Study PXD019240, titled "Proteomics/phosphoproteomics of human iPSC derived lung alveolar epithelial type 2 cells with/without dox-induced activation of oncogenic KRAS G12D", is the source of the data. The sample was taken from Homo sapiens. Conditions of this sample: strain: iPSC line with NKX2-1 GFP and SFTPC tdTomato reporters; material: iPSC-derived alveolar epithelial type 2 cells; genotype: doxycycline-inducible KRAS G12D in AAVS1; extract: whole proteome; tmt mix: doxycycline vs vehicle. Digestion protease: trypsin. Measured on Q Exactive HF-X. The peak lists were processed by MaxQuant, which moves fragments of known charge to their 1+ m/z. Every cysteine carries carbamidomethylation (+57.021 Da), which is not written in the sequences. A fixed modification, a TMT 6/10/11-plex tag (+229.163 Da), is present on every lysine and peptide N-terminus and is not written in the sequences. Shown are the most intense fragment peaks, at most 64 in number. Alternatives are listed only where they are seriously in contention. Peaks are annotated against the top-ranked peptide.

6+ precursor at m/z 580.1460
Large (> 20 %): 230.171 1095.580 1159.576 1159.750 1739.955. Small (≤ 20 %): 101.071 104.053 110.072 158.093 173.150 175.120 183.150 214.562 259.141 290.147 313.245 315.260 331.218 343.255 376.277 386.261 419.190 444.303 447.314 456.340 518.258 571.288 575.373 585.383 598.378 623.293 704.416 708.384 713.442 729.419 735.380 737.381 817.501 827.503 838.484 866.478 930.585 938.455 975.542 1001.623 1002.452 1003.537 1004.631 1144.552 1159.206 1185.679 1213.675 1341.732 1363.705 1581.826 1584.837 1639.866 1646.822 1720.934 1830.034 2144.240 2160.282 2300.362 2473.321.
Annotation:
ion	m/z
y(1)	175.120
y(2)	290.147
y(3)	419.190
y(4)	518.258
y(10)	1363.705
y(13)	1646.822
y(18)	2473.321
b(1)	331.218
b(2)	444.303
b(4)	598.378
b(5)	729.419
b(6)	866.478
b(7)	1003.537
b(9)	1213.675
b(10)	1341.732
b(12)	1830.034
y(1)-NH3	158.093
y(5)-H2O	571.288
a(6)	838.484
a(7)	975.542
a(9)	1185.679
internal PIQMK	827.503
Imm-Q	101.071
Imm-M	104.053
Imm-H	110.072
intact tag	230.171
Best candidate: TLPGMHHPIQMKPADSEKSNAVEDR
Confidence: 0.99
Also possible: -
PTMs: only the fixed ones | Elemental formula: C141[13C]12H250N39[15N]3O45S2 | Explained intensity: 28% | Bonds covered: 14 of 24 | Source protein: CUGBP Elav-like family member 2 (CELF2, O95319) | Location: 108-132